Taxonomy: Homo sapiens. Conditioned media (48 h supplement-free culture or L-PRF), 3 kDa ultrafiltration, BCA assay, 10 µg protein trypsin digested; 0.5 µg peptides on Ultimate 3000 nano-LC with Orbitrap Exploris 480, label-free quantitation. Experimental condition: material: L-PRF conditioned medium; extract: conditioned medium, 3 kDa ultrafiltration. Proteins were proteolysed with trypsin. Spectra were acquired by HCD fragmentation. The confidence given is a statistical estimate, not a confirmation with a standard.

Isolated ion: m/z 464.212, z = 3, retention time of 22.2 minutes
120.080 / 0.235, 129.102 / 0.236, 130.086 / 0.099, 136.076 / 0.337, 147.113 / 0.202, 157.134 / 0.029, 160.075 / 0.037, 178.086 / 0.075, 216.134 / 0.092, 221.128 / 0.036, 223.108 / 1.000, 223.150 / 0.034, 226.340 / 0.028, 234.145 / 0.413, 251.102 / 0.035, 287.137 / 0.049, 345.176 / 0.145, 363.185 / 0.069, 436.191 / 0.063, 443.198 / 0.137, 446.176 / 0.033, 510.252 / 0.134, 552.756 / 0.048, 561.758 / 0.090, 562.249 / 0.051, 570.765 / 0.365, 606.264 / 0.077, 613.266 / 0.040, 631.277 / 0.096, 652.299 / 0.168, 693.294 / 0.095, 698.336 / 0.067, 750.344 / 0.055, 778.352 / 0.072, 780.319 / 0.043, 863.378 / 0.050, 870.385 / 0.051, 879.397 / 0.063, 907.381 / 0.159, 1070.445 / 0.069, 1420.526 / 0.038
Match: SYNRGDSTFESK
ID confidence: firm, 99%
Competing matches: none
Modifications: none; Calculated mass: 1389.6161 Da; Intensity explained: 78%; From protein: Fibrinogen alpha chain (FGA, P02671); Position in protein: 588-599; Precursor neutral mass: 1389.614 Da; Specificity: one end was not made by the enzyme; Order taken from the database: N3-R4, G5-D6
Explained peaks: immonium F (120.080), y1-H2O (129.102), y1-NH3 (130.086), immonium Y (136.076), y1 (147.113), y2-H2O (216.134), a2 (223.108), y2 (234.145), b2 (251.102), y3-H2O (345.176), y3 (363.185), internal NRGD (443.198), y4 (510.252), y10-H2O++ (561.758), y10-NH3++ (562.249), y10++ (570.765), y11++ (652.299), b6 (693.294), y6 (698.336), b7 (780.319), y8 (870.385)